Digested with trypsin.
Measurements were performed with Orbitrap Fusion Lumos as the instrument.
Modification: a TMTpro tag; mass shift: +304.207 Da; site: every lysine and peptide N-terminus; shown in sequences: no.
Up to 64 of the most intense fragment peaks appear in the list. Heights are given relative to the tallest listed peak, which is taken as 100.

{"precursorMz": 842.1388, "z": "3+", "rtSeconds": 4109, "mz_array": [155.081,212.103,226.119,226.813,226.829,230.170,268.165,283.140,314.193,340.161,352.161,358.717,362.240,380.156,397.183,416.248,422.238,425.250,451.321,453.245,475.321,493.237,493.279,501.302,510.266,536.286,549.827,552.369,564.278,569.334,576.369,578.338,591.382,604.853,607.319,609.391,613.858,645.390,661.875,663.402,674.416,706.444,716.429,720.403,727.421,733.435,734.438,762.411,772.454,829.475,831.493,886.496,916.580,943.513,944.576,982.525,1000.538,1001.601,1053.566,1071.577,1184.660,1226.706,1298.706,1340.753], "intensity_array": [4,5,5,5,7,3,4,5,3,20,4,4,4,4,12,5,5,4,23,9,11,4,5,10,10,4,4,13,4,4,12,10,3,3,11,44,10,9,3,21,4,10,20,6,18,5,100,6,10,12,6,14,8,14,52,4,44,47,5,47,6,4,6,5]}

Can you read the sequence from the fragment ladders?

Precursor m/z = 842.1388, charge = 3+, neutral mass = 2523.395 Da.

For the y series, read from the C-terminus and start from water plus a proton (19.018):
y1 451.321: +432.303 = K(+304.21)
y2 552.369: +101.048 = T
y3 609.391: +57.022 = G
y4 772.454: +163.063 = Y
y5 829.475: +57.021 = G
y6 886.496: +57.021 = G
y7 943.513: +57.017 = G
y8 1000.538: +57.025 = G
y9 1071.577: +71.039 = A
y10 1184.660: +113.083 = L/I
y11 1298.706: +114.046 = N
End of the y ladder to MH+: 1225.70 = a gap of unknown composition

b ladder from the N-terminus, baseline proton = 1.007:
b1 362.240: +361.233 = G with the terminal +304.21
b2 475.321: +113.081 = L/I
b3 576.369: +101.048 = T
b4 663.402: +87.033 = S
b5 734.438: +71.036 = A
b6 831.493: +97.055 = P
b7 944.576: +113.083 = L/I
b8 1001.601: +57.025 = G
b? 1226.706: +225.105 = a gap (could be P + Q, in either order)
b? 1340.753: +114.047 = N

What the steps support is GLTSAPLG[gap 225.105]NLAGGGGYGTK; they leave the rest open. Mass does not tell L from I, so L stands for either.

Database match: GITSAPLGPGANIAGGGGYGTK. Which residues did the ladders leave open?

225.105: PGA, 225.111 by calculation
Total: 2523.394 Da calculated, 2523.395 Da from the precursor.

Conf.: 0.99
Peak assignments:
ion	m/z
y1	451.321
y2	552.369
y3	609.391
y4	772.454
y5	829.475
y6	886.496
y7	943.513
y8	1000.538
y9	1071.577
y10	1184.660
y11	1298.706
y14^2+	762.411
b1	362.240
b2	475.321
b3	576.369
b4	663.402
b5	734.438
b6	831.493
b7	944.576
b8	1001.601
b11	1226.706
b12	1340.753
y3-H2O	591.382
y8-H2O	982.525
y9-H2O	1053.566
b4-H2O	645.390
b5-H2O	716.429
a5	706.444
a7	916.580
internal-GP	155.081
internal-GPG	212.103
internal-PGA	226.119
internal-PLG	268.165
internal-GPGA	283.140
internal-PGAN	340.161
internal-PLGPG	422.238
internal-PGANI	453.245
internal-PLGPGA	493.279